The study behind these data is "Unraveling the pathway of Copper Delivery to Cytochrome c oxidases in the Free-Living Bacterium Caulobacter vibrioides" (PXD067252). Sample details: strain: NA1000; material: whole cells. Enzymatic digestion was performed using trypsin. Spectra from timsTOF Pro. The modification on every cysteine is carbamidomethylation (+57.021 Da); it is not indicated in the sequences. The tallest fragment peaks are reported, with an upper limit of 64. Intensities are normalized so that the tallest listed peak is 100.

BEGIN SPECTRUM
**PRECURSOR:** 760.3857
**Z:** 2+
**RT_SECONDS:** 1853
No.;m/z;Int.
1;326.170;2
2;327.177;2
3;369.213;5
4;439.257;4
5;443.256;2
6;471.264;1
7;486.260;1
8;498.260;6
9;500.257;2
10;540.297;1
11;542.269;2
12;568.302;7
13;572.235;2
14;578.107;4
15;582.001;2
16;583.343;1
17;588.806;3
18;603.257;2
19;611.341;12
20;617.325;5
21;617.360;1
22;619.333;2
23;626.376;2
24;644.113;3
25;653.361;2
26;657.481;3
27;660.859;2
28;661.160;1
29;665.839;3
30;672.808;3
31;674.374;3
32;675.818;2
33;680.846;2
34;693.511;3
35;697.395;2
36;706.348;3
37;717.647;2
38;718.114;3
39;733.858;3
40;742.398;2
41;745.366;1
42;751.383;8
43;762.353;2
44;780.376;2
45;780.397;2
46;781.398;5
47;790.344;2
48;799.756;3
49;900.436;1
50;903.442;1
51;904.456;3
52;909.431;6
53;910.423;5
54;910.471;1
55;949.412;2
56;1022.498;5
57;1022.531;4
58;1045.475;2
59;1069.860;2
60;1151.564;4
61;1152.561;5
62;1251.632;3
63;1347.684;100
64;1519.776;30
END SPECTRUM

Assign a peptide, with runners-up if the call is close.
ATPVELEYNQVEK
Match probability: 99%

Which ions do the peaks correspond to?
y5 617.33, y6 780.40, y7 909.43, y8 1022.53, y9 1151.56, y11 1347.68, b4 369.21, b5 498.26, b6 611.34, b8 903.44, y4-NH3 486.26, y11-NH3^2 665.84, a6 583.34, parent-H2O^2 751.38, parent 1519.78, internal PVE 326.17, internal PVEL 439.26, internal PVELE 568.30, y9 M+1 1152.56

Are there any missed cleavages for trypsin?
No.

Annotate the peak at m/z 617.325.
m/z 617.325 is assigned as y5, that is, the last 5 residues (NQVEK), charge 1+.

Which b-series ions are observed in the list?
b4, b5, b6 and b8.

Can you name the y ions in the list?
y5, y6, y7, y8, y9 and y11.